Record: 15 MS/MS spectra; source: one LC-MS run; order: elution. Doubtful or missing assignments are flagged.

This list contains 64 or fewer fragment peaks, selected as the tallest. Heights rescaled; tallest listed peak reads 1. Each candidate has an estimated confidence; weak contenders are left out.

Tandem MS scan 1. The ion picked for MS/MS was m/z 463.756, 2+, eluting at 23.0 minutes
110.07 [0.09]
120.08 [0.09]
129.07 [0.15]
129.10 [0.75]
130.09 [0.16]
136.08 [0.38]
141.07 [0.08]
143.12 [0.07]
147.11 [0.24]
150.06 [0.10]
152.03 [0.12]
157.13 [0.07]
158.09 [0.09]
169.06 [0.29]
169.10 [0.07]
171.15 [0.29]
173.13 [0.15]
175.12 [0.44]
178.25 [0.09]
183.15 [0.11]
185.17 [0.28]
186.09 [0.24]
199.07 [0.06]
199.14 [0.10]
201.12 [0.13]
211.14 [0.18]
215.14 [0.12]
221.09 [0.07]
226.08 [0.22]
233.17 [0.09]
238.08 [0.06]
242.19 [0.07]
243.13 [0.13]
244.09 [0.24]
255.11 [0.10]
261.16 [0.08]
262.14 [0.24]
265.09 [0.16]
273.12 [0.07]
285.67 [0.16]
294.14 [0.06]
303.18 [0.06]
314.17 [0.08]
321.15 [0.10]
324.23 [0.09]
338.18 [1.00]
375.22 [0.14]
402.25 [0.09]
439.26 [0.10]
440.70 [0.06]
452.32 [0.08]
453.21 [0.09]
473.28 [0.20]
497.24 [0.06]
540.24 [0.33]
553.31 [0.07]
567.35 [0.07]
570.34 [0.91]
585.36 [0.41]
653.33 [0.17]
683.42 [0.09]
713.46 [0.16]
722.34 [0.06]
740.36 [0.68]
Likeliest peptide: ENLPAVQR
Confidence: 98%
Next best: none in contention
Theoretical neutral mass: 925.4981 Da | Intensity explained: 22%
Ions assigned: y1 175.12, y2 303.18, y3 402.25, y4 473.28, y5 570.34, y5(2+) 285.67, y6 683.42, b2 244.09, y1-17 158.09, y5-17 553.31, b2-18 226.08
Probable second peptide in the scan: GQSLSDYR, charge 2, m/z 463.22; its peaks: b2 186.09, b3 273.12, y2 338.18, y3 453.21, y4 540.24, y5 653.33, y6 740.36

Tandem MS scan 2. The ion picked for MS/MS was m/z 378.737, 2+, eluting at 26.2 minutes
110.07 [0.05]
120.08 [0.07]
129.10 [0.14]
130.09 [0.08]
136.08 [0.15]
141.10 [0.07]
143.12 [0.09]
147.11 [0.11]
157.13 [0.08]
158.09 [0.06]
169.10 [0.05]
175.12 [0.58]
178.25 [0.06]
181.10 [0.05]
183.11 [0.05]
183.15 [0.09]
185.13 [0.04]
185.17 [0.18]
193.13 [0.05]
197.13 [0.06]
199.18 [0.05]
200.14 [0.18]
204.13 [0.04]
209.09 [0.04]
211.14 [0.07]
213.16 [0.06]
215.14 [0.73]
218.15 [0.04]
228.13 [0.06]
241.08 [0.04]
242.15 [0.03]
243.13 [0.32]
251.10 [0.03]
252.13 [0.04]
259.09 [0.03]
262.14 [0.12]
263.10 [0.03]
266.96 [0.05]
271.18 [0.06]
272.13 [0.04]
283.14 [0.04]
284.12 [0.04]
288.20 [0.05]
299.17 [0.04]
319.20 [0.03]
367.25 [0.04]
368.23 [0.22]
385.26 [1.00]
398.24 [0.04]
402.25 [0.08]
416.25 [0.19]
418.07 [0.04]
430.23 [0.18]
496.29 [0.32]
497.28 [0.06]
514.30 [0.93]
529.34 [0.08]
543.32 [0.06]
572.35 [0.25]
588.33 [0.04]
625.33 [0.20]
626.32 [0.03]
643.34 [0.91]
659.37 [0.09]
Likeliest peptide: NLLPTAK
Confidence: 85%
Next best: none in contention
Theoretical neutral mass: 755.4541 Da | Intensity explained: 10%
Ions assigned: y1 147.11, y2 218.15, y3 319.20, y4 416.25, y5 529.34, b2 228.13, y1-18 129.10, y1-17 130.09, y4-18 398.24, a2 200.14

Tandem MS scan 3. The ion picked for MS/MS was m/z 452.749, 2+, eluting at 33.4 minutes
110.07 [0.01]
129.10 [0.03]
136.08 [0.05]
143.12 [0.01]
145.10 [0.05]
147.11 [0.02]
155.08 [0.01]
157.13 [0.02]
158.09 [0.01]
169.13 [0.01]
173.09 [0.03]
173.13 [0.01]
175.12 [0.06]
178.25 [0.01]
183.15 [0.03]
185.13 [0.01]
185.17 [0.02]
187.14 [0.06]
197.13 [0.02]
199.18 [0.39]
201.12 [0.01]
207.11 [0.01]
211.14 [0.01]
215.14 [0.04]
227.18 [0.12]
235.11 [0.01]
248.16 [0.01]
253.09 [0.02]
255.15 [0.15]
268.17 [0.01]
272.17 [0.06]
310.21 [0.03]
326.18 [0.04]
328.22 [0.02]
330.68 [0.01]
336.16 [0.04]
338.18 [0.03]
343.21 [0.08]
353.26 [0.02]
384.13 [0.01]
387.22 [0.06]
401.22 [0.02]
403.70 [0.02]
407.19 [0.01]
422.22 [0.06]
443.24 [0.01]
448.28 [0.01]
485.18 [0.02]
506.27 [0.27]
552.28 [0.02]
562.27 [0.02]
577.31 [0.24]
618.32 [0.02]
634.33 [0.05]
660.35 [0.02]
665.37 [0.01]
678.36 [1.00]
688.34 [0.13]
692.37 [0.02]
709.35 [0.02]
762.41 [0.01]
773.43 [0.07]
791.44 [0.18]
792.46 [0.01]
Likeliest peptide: AAPLVDYR
Confidence: 80%
Next best: none in contention
Ions assigned: y1 175.12, y2 338.18, y4 552.28, y5 665.37, y6 762.41, y1-17 158.09, Imm-Y 136.08
Probable second peptide in the scan: ILTAYAPR, charge 2, m/z 452.77; its peaks: b2 227.18, y2 272.17, b3 328.22, y3 343.21, y4 506.27, y5 577.31, y6 678.36, y7 791.44

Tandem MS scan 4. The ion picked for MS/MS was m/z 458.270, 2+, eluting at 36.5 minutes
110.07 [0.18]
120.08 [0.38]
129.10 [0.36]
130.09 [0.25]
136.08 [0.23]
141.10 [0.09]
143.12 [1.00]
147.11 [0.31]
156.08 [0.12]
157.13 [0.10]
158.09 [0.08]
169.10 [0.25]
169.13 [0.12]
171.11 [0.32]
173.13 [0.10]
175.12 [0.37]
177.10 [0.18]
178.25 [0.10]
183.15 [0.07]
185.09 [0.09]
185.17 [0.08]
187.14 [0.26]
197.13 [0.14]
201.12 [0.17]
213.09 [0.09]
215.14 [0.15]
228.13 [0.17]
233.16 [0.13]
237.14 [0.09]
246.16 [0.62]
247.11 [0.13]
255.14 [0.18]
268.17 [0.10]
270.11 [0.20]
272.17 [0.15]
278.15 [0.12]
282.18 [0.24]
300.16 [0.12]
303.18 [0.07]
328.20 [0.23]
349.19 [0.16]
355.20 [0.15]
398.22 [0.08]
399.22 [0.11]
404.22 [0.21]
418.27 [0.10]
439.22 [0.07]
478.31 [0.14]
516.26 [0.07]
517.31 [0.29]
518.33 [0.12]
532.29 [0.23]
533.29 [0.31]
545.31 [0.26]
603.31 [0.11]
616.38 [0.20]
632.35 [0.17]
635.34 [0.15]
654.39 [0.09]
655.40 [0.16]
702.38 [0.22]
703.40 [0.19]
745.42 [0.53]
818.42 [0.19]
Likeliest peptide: GIEVITGAR
Confidence: 90%
Next best: AVLSPVAMK - 5%
Different peptides fit this precursor.
Theoretical neutral mass: 914.5185 Da | Intensity explained: 32%
Ions assigned for the leading candidate: y1 175.12, y2 246.16, y3 303.18, y4 404.22, y5 517.31, y6 616.38, y7 745.42, b2 171.11, b3 300.16, b4 399.22, y1-17 158.09, a2 143.12

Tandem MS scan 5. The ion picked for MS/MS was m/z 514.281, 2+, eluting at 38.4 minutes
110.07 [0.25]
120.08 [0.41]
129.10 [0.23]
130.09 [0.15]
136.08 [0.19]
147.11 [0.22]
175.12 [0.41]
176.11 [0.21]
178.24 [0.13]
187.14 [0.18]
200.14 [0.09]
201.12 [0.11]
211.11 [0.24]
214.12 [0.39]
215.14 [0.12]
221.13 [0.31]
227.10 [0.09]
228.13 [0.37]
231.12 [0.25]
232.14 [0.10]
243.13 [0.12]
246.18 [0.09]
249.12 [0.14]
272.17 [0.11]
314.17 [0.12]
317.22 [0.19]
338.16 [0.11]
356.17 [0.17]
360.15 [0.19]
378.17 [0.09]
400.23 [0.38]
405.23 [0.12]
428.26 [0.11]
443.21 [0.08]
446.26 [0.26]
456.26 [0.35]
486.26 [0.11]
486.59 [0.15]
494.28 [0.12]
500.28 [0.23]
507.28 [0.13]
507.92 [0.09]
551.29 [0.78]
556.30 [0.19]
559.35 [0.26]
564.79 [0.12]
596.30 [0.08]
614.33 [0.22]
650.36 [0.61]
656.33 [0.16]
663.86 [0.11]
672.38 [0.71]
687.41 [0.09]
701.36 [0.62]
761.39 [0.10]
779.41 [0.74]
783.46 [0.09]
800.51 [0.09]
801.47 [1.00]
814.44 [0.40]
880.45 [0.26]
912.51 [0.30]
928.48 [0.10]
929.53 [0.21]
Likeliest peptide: VNISNPIDR
Confidence: 95%
Next best: none in contention
Theoretical neutral mass: 1026.5458 Da | Intensity explained: 16% | Protein match: Uncharacterized protein (Moth_0311, Q2RLP4) | Residues: 270-278 | Organism: Moorella thermoacetica
Ions assigned: y1 175.12, y4 500.28, y5 614.33, y6 701.36, y7 814.44, y8 928.48, b2 214.12
Probable second peptide in the scan: FTEVGYVGR, charge 2, m/z 514.26; its peaks: y2 232.14, b2 249.12, b3 378.17, y4 494.28, y5 551.29, y6 650.36, y7 779.41, y8 880.45

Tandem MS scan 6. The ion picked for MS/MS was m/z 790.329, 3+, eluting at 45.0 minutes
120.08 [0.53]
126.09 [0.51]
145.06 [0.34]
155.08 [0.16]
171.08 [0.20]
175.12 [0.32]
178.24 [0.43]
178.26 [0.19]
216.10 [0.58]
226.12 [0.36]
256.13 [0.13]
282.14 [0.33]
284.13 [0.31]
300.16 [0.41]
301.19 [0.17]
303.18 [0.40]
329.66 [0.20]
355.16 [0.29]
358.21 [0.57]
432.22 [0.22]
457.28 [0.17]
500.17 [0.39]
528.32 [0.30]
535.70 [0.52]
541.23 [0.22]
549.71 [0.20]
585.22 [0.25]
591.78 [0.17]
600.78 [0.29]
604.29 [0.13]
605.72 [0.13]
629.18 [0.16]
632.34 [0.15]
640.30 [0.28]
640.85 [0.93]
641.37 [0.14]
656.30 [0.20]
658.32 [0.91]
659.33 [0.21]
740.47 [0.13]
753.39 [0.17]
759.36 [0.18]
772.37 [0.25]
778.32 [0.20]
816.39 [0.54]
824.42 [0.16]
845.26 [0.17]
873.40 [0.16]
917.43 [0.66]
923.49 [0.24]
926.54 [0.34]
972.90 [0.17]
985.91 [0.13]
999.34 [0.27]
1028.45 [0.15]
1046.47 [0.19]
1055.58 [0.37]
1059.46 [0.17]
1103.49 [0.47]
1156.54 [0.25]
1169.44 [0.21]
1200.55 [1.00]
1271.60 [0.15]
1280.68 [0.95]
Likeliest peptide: no peptide assigned

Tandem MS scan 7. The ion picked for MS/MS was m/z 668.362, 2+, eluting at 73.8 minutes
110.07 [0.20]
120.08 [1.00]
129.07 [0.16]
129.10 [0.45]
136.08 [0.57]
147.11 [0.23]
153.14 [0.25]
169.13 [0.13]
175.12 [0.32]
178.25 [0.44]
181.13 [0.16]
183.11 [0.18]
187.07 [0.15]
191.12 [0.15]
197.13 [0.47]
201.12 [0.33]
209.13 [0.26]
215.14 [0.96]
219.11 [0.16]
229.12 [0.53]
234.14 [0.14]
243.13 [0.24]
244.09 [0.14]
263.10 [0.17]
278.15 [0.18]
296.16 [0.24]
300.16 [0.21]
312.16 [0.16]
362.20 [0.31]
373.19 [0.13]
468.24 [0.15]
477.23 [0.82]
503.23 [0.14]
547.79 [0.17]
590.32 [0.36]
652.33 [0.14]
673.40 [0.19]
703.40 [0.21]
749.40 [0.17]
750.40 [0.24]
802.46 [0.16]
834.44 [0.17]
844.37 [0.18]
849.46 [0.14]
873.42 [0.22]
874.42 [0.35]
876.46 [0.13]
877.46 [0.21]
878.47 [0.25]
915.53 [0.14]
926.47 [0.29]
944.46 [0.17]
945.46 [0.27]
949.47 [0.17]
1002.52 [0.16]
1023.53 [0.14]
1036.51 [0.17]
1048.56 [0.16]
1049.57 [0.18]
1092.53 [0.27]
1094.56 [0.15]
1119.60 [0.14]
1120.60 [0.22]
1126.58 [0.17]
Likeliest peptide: unknown

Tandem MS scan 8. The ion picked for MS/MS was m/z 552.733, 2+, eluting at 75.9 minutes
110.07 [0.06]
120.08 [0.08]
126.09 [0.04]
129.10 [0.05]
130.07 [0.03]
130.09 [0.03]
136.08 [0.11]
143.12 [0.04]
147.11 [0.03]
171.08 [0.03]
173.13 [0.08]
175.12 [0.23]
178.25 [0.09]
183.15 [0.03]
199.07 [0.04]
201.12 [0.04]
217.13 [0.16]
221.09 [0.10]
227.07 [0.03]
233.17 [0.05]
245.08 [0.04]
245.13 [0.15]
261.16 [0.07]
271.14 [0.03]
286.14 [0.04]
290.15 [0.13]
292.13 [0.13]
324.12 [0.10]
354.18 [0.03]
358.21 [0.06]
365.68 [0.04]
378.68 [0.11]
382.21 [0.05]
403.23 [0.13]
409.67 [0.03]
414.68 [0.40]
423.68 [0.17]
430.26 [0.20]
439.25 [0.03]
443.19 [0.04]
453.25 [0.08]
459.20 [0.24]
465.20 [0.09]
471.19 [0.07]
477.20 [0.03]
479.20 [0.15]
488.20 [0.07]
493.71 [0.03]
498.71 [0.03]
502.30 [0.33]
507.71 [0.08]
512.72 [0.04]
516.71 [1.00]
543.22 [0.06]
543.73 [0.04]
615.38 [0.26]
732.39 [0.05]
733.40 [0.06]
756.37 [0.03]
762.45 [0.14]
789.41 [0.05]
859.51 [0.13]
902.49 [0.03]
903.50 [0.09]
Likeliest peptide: none found
Part of the spectrum fits: EDPFIVLDR, charge 2, m/z 552.29; its peaks: y1 175.12, b2 245.08, y2 290.15, y3 403.23, y4 502.30, y5 615.38, y6 762.45, y7 859.51

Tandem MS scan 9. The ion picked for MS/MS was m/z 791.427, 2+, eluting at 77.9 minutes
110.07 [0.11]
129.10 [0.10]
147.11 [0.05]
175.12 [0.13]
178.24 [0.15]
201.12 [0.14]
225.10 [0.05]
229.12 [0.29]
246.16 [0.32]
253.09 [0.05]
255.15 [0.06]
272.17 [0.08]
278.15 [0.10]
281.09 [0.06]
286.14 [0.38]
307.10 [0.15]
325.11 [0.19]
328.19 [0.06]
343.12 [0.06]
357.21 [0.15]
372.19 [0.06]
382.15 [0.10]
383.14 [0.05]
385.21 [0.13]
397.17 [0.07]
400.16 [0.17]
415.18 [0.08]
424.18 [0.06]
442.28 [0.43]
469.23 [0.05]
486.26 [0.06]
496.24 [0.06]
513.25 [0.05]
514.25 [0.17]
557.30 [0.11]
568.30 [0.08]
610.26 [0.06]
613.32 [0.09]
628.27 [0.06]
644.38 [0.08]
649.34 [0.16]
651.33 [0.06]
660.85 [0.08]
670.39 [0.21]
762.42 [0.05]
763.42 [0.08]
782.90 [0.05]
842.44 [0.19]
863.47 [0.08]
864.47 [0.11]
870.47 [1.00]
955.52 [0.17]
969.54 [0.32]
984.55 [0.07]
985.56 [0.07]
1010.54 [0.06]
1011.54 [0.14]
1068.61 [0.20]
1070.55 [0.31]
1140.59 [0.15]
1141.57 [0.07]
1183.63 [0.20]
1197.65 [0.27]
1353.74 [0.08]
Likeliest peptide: VEGVEVVPEAIVDAR
Confidence: 50%
Next best: VEGVEVVPEAVIDAR - 45%
Different peptides fit this precursor.
Ions assigned for the leading candidate: y1 175.12, y2 246.16, y6 644.38, y8 870.47, y9 969.54, y10 1068.61, y11 1197.65, y13 1353.74, b2 229.12, b3 286.14, b4 385.21, b5 514.25, b6 613.32, b5-18 496.24, a2 201.12, a4 357.21, a5 486.26, int(VEV) 328.19, int(EGVE) 415.18

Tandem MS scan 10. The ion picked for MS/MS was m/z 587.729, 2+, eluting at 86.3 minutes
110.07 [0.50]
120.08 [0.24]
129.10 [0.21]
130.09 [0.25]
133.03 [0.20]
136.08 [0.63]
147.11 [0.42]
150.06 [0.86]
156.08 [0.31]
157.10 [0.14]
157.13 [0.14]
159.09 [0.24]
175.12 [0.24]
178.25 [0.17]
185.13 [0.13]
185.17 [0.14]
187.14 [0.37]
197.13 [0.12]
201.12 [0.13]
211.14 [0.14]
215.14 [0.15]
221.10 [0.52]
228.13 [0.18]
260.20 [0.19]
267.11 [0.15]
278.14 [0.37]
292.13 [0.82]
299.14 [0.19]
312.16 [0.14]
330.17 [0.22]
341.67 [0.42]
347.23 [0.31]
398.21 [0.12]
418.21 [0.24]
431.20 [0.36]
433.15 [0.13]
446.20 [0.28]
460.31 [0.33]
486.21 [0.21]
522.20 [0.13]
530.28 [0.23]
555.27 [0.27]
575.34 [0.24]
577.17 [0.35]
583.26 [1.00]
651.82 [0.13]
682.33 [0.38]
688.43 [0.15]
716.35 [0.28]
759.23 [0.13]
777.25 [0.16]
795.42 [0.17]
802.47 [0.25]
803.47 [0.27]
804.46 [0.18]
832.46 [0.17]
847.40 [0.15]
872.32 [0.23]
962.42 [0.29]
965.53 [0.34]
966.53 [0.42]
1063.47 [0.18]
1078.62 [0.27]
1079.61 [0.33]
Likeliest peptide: no reliable match

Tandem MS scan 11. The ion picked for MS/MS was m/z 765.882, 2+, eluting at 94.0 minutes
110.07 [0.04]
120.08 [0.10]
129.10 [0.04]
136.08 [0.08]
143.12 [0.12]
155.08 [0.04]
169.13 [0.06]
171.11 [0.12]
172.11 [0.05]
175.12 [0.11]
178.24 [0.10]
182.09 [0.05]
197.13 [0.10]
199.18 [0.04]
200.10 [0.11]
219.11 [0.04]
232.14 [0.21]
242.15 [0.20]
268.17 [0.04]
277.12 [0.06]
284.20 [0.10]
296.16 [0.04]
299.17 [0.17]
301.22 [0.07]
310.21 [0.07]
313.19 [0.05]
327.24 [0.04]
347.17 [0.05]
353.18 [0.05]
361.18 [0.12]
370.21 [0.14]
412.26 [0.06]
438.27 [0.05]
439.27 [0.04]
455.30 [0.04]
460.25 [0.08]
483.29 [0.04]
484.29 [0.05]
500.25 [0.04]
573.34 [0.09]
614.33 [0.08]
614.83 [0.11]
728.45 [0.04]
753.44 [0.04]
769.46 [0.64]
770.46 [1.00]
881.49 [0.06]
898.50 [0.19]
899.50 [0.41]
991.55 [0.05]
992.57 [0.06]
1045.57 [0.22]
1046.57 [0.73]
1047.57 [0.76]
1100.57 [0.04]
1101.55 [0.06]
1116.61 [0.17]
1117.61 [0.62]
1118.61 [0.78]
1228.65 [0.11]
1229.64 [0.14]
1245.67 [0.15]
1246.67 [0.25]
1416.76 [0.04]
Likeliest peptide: unassigned
Part of the spectrum fits: LGIQAFEPVLVEGR, charge 2, m/z 764.43; its peaks: b2 171.11, y1 175.12, y2 232.14, b3 284.20, y3 361.18, b4 412.26, y4 460.25, b5 483.29, y7 769.46, y8 898.50, y9 1045.57, y10 1116.61

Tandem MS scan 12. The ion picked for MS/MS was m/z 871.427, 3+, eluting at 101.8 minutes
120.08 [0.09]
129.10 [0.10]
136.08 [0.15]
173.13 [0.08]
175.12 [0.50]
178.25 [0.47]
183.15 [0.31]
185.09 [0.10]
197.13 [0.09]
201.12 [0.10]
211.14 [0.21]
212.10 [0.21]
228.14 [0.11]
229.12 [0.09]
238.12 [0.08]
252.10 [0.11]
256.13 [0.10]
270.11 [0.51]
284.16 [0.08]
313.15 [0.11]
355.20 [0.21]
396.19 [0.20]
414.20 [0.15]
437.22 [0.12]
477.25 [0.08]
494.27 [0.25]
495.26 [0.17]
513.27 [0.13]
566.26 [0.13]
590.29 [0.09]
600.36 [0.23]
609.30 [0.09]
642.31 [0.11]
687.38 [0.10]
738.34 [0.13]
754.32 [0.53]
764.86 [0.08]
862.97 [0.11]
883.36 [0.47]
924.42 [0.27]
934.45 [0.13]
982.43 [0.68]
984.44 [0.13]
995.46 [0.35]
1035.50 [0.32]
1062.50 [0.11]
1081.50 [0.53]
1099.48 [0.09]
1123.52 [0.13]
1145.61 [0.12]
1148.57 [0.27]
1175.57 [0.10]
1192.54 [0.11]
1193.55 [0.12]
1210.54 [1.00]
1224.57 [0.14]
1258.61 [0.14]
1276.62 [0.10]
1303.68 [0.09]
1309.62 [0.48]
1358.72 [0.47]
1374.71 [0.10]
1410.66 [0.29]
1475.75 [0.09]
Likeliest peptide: VQEDVRNGYITLTQAWEDYGVR
Confidence: 90%
Next best: none in contention
Theoretical neutral mass: 2611.2667 Da | Intensity explained: 19% | Protein match: 5-oxoprolinase (ATP-hydrolyzing) (Moth_1966, Q2RH25) | Residues: 546-567 | Organism: Moorella thermoacetica
Ions assigned: y1 175.12, y4 494.27, y5 609.30, y6 738.34, y7 924.42, y8 995.46, y9 1123.52, y10 1224.57, b2 228.14, y4-17 477.25, y16-18(2+) 934.45, b11-17 1258.61, Imm-Y 136.08
Probable second peptide in the scan: GTATTVEVVEGMEFDR, charge 2, m/z 870.91; its peaks: y3 437.22, y4 566.26, y6 754.32, y7 883.36, y8 982.43, y9 1081.50, b12 1175.57, y10 1210.54, y11 1309.62, y12 1410.66

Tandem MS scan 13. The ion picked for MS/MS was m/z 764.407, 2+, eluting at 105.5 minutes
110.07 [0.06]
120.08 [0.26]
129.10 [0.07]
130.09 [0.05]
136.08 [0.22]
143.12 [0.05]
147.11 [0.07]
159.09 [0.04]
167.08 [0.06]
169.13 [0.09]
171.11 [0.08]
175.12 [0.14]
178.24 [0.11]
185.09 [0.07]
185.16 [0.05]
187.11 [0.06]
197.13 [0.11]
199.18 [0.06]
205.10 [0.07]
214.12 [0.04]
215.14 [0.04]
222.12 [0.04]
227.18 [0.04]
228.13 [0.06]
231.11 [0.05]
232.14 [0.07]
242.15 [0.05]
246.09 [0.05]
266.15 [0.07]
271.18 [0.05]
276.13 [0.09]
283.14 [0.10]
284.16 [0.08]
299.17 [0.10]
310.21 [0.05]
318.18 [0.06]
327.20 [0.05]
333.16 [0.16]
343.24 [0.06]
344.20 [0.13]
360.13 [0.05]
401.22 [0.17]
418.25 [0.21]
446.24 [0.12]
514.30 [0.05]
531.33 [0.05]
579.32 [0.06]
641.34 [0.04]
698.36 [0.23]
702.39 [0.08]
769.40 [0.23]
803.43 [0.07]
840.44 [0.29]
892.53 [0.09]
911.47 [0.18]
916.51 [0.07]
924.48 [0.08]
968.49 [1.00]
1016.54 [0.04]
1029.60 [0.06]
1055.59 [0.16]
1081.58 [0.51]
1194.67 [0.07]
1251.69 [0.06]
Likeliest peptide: GAFGLLGAAAGFYVGR picked at isotope +1
Confidence: 90%
Next best: none in contention
Theoretical neutral mass: 1525.8041 Da | Intensity explained: 61%
Ions assigned: y1 175.12, y2 232.14, y5 641.34, y6 698.36, y7 769.40, y8 840.44, y9 911.47, y10 968.49, y11 1081.58, y12 1194.67, y13 1251.69, b3 276.13, b4 333.16, b5 446.24, a5 418.25, int(GL-28) 143.12, int(GL) 171.11, int(LL-28) 199.18, int(FG) 205.10, int(AAA) 214.12, int(LL) 227.18, int(LGA) 242.15, int(FGL) 318.18, Imm-F 120.08, Imm-Y 136.08

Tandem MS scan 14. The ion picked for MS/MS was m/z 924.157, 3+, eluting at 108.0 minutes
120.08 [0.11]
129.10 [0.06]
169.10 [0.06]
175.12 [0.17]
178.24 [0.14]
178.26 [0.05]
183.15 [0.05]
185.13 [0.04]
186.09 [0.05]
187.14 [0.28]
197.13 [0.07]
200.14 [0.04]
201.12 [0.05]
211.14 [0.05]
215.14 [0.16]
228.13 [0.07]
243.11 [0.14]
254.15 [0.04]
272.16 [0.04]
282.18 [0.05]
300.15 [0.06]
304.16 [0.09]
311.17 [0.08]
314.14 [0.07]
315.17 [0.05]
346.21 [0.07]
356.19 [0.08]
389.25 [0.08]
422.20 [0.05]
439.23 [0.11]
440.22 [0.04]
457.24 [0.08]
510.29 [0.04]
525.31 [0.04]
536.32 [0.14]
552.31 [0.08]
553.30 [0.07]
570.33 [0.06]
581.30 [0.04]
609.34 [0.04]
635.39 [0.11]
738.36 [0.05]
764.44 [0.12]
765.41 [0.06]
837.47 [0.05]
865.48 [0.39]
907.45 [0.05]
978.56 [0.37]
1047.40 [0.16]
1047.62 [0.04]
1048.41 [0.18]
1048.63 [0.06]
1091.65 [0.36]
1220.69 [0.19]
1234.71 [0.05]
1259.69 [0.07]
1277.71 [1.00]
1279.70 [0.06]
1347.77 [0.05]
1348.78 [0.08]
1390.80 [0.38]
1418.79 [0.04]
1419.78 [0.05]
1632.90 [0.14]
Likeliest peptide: no confident match
Part of the spectrum fits: TLGGQLGELLTEVFTLR, charge 2, m/z 924.02; its peaks: y1 175.12, b2 215.14, b3 272.16, y3 389.25, b5 457.24, y4 536.32, y5 635.39, y7 865.48, y8 978.56, y9 1091.65, y10 1220.69, y11 1277.71, y12 1390.80, y15 1632.90

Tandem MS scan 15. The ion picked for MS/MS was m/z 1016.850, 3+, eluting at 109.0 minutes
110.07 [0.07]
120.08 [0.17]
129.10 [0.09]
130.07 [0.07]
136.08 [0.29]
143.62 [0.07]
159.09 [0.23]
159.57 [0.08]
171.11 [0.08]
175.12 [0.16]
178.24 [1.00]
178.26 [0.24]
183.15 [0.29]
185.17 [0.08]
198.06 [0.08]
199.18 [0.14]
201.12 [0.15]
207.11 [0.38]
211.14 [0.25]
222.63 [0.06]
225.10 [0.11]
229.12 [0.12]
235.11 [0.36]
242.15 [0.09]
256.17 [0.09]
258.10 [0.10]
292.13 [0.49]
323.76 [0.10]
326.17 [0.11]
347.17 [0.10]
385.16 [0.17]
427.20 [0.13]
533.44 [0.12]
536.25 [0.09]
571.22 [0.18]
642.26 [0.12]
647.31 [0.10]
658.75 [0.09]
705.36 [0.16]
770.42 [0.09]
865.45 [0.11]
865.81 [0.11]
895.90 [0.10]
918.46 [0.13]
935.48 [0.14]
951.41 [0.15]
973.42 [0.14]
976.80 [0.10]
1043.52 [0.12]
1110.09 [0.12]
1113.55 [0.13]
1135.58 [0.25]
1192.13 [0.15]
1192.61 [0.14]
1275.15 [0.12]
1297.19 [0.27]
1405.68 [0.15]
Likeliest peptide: none found

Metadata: Biological source: Moorella thermoacetica ATCC 39073. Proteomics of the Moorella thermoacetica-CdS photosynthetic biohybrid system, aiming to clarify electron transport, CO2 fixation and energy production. Peptides were produced with trypsin as the protease. Mass spectrometer: Orbitrap Fusion Lumos. Fragmentation method: HCD.